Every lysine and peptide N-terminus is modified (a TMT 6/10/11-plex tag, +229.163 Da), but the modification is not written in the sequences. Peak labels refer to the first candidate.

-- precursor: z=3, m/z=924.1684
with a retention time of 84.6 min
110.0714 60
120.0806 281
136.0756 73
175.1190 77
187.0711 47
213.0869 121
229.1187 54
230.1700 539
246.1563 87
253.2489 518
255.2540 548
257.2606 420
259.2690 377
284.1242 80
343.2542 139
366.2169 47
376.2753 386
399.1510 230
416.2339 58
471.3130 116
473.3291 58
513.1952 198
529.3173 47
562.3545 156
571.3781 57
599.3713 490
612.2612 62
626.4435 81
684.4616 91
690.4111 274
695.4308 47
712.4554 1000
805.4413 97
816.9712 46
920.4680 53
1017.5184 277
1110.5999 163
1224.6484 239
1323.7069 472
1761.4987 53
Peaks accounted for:
* 376.28 = y1
* 562.35 = y2
* 690.41 = y4
* 805.44 = y5
* 920.47 = y6
* 1017.52 = y7
* 343.25 = b1
* 471.31 = b2
* 599.37 = b3
* 712.46 = b4
* 1110.60 = b8
* 1224.65 = b9
* 1323.71 = b10
* 695.43 = b4-NH3
* 571.38 = a3
* 684.46 = a4
* 187.07 = int DA
* 213.09 = int PD
* 284.12 = int PDA
* 399.15 = int PDAD
* 513.20 = int PDADN
* 612.26 = int PDADNV
* 120.08 = immonium F
* 230.17 = cleaved tag
What it could be:
  LQQLPDADNVVIAFPDDGAWK (confident, 99%)
Mods: only the fixed ones
Molecular formula: C121[13C]8H198N28[15N]2O37
Precursor mass error: +3.3 ppm
Intensity explained: 68%
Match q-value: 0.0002
Protein: ribose-phosphate diphosphokinase (KIW84_055166, A0A9D5AL12)
Location: 209-229
Stretches of unproven order: P5-D8, V11-F14, G18-A19

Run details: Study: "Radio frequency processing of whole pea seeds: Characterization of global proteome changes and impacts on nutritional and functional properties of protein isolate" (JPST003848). The biological material was derived from Lathyrus oleraceus subsp. oleraceus. Protein isolate from pea seeds, TMT labelling, fractionation into 8 fractions per plex, LC-MS/MS on Q Exactive. Recorded for this sample: material: seed protein isolate. Proteolytic enzyme: trypsin. The mass spectrometer was Q Exactive.